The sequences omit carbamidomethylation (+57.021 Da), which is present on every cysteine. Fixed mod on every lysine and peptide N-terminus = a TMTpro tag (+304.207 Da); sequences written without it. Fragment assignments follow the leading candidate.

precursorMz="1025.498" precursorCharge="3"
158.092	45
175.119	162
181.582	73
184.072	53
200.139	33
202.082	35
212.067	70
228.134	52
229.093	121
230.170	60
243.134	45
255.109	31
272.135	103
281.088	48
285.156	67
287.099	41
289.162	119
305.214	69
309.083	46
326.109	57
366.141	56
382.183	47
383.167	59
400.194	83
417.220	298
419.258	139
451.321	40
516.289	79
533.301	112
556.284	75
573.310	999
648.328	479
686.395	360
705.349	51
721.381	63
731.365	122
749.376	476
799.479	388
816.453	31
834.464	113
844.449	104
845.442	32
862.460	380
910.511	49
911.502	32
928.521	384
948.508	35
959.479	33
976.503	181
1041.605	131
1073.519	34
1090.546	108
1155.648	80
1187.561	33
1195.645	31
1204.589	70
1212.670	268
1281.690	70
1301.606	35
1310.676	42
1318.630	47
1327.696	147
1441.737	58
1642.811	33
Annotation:
175.12: y1
289.16: y2
417.22: y3
516.29: y4
573.31: y5
686.40: y6
799.48: y7
928.52: y8
1041.61: y9
1155.65: y10
1212.67: y11
1327.70: y12
1441.74: y13
1642.81: y15
419.26: b1
533.30: b2
648.33: b3
749.38: b4
862.46: b5
976.50: b6
1090.55: b7
1204.59: b8
1318.63: b9
158.09: y1-NH3
272.14: y2-NH3
400.19: y3-NH3
556.28: y5-NH3
910.51: y8-H2O
911.50: y8-NH3
1195.65: y11-NH3
1310.68: y12-NH3
731.37: b4-H2O
844.45: b5-H2O
959.48: b6-NH3
1073.52: b7-NH3
1187.56: b8-NH3
1301.61: b9-NH3
721.38: a4
834.46: a5
948.51: a6
184.07: NS-H2O internal
200.14: IN-CO internal
202.08: NS internal
228.13: IN internal
229.09: NN internal
243.13: IE internal
285.16: GNI internal
287.10: NN(+0.98)G internal
305.21: tag ion
Candidates:
1. NNDTINNNNNSNNN(+0.98)GNIELIGVQNR | very strong
Formula: C116[13C]7H201N41[15N]2O49 | Theoretical neutral mass: 3073.4734 Da | Bond coverage: 23 of 24 | Protein match: Coatomer subunit beta' (PF3D7_0905900, Q8I390) | Protein positions: 508-532 | Taxon: Plasmodium falciparum | Measured neutral mass: 3073.472 Da | Stretches of unproven order: S11-N12

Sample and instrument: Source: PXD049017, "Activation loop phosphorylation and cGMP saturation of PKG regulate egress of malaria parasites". Organism: Plasmodium falciparum 3D7. Recorded for this sample: strain: 3D7; material: schizonts; treatment: compound 2 for 2 h then washout for 15 min; extract: phosphopeptides (SMOAC TiO2 and Fe-NTA), high pH reversed-phase fraction; tmt mix: PKG-GFP control, pkg T695A and pkg T695E lines (rapamycin treated), 3 biological x 2 technical replicates; fraction: 4. Proteins were proteolysed with trypsin. Spectra were recorded on Orbitrap Eclipse using HCD fragmentation.